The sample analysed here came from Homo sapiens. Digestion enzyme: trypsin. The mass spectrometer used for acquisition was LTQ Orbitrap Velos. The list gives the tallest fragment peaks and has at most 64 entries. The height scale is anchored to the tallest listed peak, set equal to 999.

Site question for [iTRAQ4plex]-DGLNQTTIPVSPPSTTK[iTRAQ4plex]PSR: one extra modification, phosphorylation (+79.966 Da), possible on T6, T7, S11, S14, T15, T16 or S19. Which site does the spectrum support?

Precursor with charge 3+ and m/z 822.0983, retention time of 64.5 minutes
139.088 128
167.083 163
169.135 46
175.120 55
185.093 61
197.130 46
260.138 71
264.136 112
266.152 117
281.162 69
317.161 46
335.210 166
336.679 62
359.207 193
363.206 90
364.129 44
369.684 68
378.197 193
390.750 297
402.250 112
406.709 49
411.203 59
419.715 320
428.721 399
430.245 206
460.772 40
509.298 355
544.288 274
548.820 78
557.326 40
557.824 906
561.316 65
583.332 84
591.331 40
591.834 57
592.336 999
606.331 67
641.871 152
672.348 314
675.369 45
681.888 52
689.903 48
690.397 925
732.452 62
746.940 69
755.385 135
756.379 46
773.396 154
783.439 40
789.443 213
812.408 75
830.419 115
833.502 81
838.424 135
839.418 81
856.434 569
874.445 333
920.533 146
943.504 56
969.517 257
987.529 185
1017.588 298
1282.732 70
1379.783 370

The modification is placed on S11, which gives [iTRAQ4plex]-DGLNQTTIPVS[Phospho]PPSTTK[iTRAQ4plex]PSR. The observation of y8^2 at 509.298, y9^2 at 557.824 and y8 at 1017.588 is consistent with S11 and inconsistent with S14. Ion(s) b7 at 874.445 and b8 at 987.529: match for S11, no match for T7. Agreement with y8^2 at 509.298, y9^2 at 557.824 and y8 at 1017.588 is found for S11 but not for T15.

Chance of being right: 99%
Explained peaks:
- 167.08: PS-18 internal
- 169.14: PV-28 internal
- 175.12: y1
- 185.09: PS internal
- 197.13: PV internal
- 260.14: b1
- 317.16: b2
- 359.21: y3
- 364.13: PVS[Phospho] internal
- 402.25: a3
- 430.25: b3
- 460.77: y7^2
- 509.30: y8^2
- 544.29: b4
- 548.82: y9-18^2
- 557.82: y9^2
- 592.34: y10-98^2
- 641.87: y11-98^2
- 672.35: b5
- 690.40: y12-98^2
- 732.45: y5
- 746.94: y13-98^2
- 755.39: b6-18
- 756.38: b6-18 13C
- 773.40: b6
- 789.44: precursor-98^3
- 833.50: y6
- 856.43: b7-18
- 874.45: b7
- 920.53: y7
- 969.52: b8-18
- 987.53: b8
- 1017.59: y8
- 1282.73: y11-98
- 1379.78: y12-98